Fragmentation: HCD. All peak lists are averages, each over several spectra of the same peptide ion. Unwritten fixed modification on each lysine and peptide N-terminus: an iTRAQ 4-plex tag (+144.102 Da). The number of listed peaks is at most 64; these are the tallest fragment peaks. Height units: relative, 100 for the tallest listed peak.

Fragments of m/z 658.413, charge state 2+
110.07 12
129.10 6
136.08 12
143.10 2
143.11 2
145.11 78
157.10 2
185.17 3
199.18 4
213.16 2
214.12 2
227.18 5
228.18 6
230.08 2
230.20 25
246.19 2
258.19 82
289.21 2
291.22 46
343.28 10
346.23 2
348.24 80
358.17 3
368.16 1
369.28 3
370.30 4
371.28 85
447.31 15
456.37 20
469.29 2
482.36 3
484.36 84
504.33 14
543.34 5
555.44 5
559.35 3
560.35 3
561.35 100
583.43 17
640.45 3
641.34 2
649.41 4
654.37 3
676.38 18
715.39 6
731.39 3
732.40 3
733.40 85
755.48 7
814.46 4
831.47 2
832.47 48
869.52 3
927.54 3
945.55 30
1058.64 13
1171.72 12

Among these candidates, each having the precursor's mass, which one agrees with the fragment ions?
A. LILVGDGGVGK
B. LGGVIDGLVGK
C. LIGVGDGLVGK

A: LILVGDGGVGK. Looking at matched b and y ions, we get 17 for A, 6 for B and 8 for C.

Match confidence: 0.99
Peak labels: 129.10 int VG-CO, 145.11 whole tag, 157.10 int VG, 185.17 int LV-CO, 199.18 int IL-CO, 213.16 int LV, 214.12 int GGV, 227.18 int IL, 230.08 int GDG, 230.20 a1, 258.19 b1, 291.22 y1, 343.28 a2, 348.24 y2, 371.28 b2, 447.31 y3, 456.37 a3, 484.36 b3, 504.33 y4, 555.44 a4, 561.35 y5, 583.43 b4, 640.45 b5, 649.41 precursor-H2O^2, 676.38 y6, 715.39 y7-H2O, 733.40 y7, 755.48 b6, 814.46 y8-H2O, 832.47 y8, 869.52 b8, 927.54 y9-H2O, 945.55 y9, 1058.64 y10